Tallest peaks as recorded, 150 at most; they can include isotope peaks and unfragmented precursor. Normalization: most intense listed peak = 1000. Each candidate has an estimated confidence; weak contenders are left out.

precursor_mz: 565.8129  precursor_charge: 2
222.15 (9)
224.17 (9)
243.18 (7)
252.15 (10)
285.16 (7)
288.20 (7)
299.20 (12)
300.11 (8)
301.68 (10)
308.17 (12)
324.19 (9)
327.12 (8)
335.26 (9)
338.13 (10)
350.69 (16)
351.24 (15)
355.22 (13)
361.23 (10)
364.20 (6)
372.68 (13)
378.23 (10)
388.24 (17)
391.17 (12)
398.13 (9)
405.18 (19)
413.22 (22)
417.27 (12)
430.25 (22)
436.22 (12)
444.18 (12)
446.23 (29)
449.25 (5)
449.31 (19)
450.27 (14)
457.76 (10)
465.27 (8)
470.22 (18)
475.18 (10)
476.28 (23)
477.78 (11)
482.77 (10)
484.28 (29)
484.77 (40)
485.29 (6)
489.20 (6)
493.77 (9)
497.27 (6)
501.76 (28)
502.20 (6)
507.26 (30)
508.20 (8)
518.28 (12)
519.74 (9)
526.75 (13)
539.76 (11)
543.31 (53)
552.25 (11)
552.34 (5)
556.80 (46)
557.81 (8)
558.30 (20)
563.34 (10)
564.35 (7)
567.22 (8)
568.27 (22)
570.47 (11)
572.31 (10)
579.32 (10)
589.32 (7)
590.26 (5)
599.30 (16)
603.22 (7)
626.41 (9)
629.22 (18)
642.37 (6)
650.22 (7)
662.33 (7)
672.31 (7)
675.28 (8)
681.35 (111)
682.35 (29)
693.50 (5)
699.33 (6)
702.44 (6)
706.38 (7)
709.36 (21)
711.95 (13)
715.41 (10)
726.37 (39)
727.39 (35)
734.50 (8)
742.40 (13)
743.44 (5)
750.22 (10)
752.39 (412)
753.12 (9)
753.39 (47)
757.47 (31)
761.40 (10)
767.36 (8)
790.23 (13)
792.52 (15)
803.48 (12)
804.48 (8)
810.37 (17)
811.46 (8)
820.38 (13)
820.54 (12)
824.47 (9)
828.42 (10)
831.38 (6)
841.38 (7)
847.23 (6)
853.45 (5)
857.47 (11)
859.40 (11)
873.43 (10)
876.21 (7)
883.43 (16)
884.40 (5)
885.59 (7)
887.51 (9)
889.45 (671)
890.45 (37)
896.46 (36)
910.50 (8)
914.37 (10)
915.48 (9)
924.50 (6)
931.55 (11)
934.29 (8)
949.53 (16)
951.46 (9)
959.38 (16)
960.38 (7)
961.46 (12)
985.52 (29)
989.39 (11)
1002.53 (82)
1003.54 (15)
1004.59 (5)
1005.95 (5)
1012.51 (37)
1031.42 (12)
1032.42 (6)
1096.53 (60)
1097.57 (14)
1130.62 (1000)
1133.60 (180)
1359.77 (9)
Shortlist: {"KLHALRTEY": "99%"}
PTMs: none; Elemental formula: C51H83N15O14; Precursor error: -11.6 ppm; Explained intensity: 61%; Bonds covered: 7 of 8; Precursor neutral mass: 1129.611 Da
Marked peaks: b2-H2O 224.17, a3 351.24, b3-H2O 361.23, y7-H2O^2 436.22, b4 450.27, y8^2 501.76, parent-H2O^2 556.80, b5 563.34, b5 M+1 564.35, y4 568.27, y5 681.35, y5 M+1 682.35, b6-NH3 702.44, y6 752.39, y6 M+1 753.39, a7 792.52, b7-NH3 803.48, b7-NH3 M+1 804.48, b7 820.54, y7 889.45, y7 M+1 890.45, b8-H2O 931.55, b8 949.53, y8-NH3 985.52, y8 1002.53, y8 M+1 1003.54, parent 1130.62

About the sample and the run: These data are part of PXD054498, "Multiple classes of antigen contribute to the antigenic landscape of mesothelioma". The sample comes from Homo sapiens. Protease treatment was omitted before the peptides were measured. The mass spectrometer used for acquisition was Bruker Daltonics timsTOF series.